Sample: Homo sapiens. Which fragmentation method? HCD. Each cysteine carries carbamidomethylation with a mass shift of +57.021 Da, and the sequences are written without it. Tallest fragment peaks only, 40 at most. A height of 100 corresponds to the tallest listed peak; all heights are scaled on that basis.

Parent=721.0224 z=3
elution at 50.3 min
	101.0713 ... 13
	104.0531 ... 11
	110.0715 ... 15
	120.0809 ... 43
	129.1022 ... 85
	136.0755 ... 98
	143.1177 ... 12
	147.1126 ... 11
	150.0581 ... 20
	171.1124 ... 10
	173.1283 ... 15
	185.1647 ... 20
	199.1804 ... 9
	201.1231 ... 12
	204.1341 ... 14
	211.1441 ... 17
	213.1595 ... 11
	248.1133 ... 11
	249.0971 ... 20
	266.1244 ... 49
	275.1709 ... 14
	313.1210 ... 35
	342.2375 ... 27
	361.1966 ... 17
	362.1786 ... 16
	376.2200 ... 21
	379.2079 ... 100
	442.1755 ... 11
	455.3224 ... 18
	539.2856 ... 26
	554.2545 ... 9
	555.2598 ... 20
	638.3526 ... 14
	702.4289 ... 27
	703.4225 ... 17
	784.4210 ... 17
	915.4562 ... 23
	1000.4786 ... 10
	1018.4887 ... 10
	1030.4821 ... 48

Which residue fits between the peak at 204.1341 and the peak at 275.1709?
Spacing 71.0368 -> alanine (A), residue mass 71.0371.

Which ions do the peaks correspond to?
147.1126 y1 +K; 204.1341 y2 +G; 275.1709 y3 +A; 376.2200 y4 +T; 539.2856 y5 +Y; 638.3526 y6 +V; 915.4562 y9 +GGY; 1030.4821 y10 +D; 213.1595 b2 +VL; 784.4210 b8; 1018.4887 b10 +M[+15.9949]S; 129.1022 y1-H2O; 1000.4786 b10-H2O; 185.1647 a2; 104.0531 imm. M; 136.0755 imm. Y

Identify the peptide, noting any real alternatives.
1. VLKGEADAM[+15.9949]SLDGGYVYTAGK	99%

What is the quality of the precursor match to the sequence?
That is an error of +2.1 ppm, since the calculated m/z is 721.0209.

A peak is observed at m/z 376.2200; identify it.
m/z 376.2200 is assigned as y4, that is, the last 4 residues (TAGK), charge 1+.

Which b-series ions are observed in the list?
b2, b8 and b10.